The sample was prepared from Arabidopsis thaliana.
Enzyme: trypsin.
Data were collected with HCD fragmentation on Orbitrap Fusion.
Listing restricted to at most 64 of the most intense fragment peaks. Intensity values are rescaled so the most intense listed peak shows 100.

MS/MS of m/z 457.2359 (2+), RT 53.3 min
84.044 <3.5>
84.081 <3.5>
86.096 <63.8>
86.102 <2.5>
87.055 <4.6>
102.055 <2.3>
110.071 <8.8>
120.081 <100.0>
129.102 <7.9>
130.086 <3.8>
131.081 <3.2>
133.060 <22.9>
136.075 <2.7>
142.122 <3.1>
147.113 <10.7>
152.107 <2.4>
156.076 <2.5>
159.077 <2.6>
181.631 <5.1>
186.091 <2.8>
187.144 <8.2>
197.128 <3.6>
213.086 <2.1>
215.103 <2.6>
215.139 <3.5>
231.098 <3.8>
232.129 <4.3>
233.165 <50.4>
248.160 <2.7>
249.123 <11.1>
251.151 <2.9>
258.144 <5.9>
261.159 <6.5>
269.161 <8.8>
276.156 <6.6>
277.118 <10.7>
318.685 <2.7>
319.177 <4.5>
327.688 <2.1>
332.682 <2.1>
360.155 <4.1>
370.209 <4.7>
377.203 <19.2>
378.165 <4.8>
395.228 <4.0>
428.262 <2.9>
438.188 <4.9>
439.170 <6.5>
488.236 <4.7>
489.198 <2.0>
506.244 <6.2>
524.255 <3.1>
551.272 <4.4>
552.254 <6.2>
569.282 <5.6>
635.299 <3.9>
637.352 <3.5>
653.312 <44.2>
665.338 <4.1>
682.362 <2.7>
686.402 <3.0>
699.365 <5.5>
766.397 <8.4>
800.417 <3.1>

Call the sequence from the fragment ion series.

The precursor is at m/z 457.2359, its charge is 2+, and its neutral mass is 912.457 Da.

y ions read from the C-terminal end; the starting point is water plus a proton (19.018):
y1 147.113: +128.095 = K
y2 276.156: +129.043 = E
y3 377.203: +101.047 = T
y4 506.244: +129.041 = E
y5 653.312: +147.068 = F
y6 766.397: +113.085 = L/I
Mass difference, last y ion to MH+: 147.07 = F

FIFETEK matches; calculated mass 912.459 Da. Note that the steps do not separate L from I.

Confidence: 99%
Peaks accounted for: y1 147.113; y2 276.156; y3 377.203; y4 506.244; y5 653.312; y6 766.397; b2 261.159; y1-H2O 129.102; y1-NH3 130.086; y2-H2O 258.144; y4-H2O 488.236; y5-H2O 635.299; a2 233.165; internal ET-H2O 213.086; internal ET 231.098; internal FE-CO 249.123; internal FE 277.118; internal FET-H2O 360.155; internal FET 378.165; Imm-E-H2O 84.044; Imm-K-NH3 84.081; Imm-L/I 86.096; Imm-E 102.055; Imm-F 120.081